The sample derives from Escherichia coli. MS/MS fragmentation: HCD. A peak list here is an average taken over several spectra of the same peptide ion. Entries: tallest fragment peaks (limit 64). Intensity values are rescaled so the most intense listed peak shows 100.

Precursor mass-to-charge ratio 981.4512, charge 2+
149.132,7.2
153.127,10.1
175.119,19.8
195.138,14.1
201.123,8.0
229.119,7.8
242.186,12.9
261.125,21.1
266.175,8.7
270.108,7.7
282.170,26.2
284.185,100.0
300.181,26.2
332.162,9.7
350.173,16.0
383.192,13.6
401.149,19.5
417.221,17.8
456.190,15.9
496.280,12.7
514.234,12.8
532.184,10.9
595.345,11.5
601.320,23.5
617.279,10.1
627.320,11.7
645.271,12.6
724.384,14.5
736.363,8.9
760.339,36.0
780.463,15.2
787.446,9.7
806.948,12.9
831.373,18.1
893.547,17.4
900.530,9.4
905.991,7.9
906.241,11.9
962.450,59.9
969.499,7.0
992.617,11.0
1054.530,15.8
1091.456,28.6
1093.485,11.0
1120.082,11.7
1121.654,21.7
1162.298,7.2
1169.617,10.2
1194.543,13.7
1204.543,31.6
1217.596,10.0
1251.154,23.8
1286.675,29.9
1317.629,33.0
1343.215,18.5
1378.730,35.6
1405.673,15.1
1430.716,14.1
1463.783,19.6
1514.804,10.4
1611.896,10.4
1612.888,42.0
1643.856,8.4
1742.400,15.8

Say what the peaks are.
175.119: y1 +R
417.221: y3 +NQ
760.339: y6 +PMD
831.373: y7 +A
1091.456: y9 +EM
1204.543: y10 +L
1317.629: y11 +L
1430.716: y12 +I
401.149: b4
532.184: b5 +M
645.271: b6 +I
514.234: y4-18
617.279: a6
270.108: int(PDG)
627.320: int(PDGMIL)

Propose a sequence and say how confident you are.
1. MPDGMILLEMAPMDNQR (confidence 0.99)

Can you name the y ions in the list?
y1, y3, y6, y7, y9, y10, y11 and y12.

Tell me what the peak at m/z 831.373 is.
That's y7 at m/z 831.373, in other words the last 7 residues (APMDNQR), charge 1+.

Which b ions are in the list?
b4, b5 and b6.